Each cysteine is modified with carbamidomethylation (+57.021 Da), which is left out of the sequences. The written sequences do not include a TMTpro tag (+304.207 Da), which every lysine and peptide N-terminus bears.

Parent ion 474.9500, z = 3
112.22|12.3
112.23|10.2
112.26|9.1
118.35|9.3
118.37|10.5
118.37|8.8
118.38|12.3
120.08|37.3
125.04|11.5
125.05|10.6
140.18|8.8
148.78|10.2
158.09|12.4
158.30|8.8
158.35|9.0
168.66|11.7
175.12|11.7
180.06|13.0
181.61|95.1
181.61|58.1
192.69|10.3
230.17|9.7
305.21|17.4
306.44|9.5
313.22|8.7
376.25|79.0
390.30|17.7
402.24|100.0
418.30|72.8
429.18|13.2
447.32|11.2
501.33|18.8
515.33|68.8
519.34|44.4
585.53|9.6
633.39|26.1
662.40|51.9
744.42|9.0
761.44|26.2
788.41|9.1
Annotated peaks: immonium F (120.08), y1-NH3 (158.09), y1 (175.12), intact tag (305.21), a1 (390.30), y4 (402.24), b1 (418.30), b2-H2O (501.33), y5 (515.33), b2 (519.34), b3 (633.39), y6 (662.40), b4-NH3 (744.42), b4 (761.44)
Suggested sequence: LTNQFLGGLR (very high, 99%)
Mods: only the fixed ones | Monoisotopic mass: 1421.8315 Da | Order not fixed by the main ion series: G7-L9

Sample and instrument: Species of origin: Homo sapiens. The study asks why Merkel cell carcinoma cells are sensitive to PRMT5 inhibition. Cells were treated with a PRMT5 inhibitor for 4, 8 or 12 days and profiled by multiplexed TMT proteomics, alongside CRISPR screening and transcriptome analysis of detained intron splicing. Sample details: material: Merkel cell carcinoma cells. For digestion, trypsin was used. The fragmentation method was HCD, and the measurements were made on Orbitrap Eclipse.